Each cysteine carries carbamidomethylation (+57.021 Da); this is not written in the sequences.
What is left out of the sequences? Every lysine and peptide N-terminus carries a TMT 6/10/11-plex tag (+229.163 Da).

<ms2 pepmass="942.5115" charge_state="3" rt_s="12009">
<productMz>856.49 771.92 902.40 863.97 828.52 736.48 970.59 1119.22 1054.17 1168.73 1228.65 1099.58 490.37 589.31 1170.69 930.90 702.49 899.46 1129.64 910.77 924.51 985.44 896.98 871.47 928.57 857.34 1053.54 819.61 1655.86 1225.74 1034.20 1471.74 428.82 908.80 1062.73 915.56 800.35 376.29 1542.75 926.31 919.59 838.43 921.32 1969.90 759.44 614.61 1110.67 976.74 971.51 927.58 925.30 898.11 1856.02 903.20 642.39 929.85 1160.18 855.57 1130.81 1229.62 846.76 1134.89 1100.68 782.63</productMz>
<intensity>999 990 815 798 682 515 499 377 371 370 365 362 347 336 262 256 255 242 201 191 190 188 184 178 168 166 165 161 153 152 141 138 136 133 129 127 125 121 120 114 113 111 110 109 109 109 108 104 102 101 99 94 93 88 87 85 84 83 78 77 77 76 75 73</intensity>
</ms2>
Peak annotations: 376.29 is y1, 490.37 is y2, 589.31 is y3, 702.49 is y4, 759.44 is y5, 856.49 is y6, 428.82 is y6++, 970.59 is y7, 1099.58 is y8, 1170.69 is y9, 642.39 is y10++, 800.35 is b6, 899.46 is b7, 1129.64 is b9, 1228.65 is b10, 1471.74 is b12, 736.48 is b12++, 1542.75 is b13, 771.92 is b13++, 1655.86 is b14, 828.52 is b14++, 863.97 is b15++, 1856.02 is b16, 928.57 is b16++, 1969.90 is b17, 985.44 is b17++, 1034.20 is b18++, 1062.73 is b19++, 1119.22 is b20++, 1168.73 is b21++, 1225.74 is b22++, 838.43 is y6-H2O, 819.61 is b14-H2O++, 919.59 is b16-H2O++, 976.74 is b17-H2O++, 1053.54 is b19-H2O++, 871.47 is a7, 857.34 is y6 isotope, 971.51 is y7 isotope, 1100.68 is y8 isotope, 1130.81 is b9 isotope, 1229.62 is b10 isotope
Best candidate: SPLSGEVTEVNEALAENPGLVNK [0.99]
Explained intensity: 75% | Bonds covered: 15 of 22 | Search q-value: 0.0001 | Measured neutral mass: 2824.513 Da | Specificity: one end was not made by the enzyme | Residues the ladder does not order: S1-E6, T8-E9, N11-E12

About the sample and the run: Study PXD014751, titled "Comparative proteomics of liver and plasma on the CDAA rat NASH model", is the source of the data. The biological material was derived from Rattus norvegicus. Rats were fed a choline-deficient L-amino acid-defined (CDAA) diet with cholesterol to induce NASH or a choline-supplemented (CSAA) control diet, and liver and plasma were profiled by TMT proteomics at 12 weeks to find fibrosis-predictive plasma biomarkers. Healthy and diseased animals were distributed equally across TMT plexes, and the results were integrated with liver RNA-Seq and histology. Experimental condition: strain: Han Wistar (RjHan:WI); time: 12 weeks on diet; diet: CDAA and CSAA animals mixed in one TMT plex. Protease used: trypsin. The instrument was Orbitrap Fusion Lumos, and the fragmentation method was CID. Fragment m/z values are accurate only to about 0.5.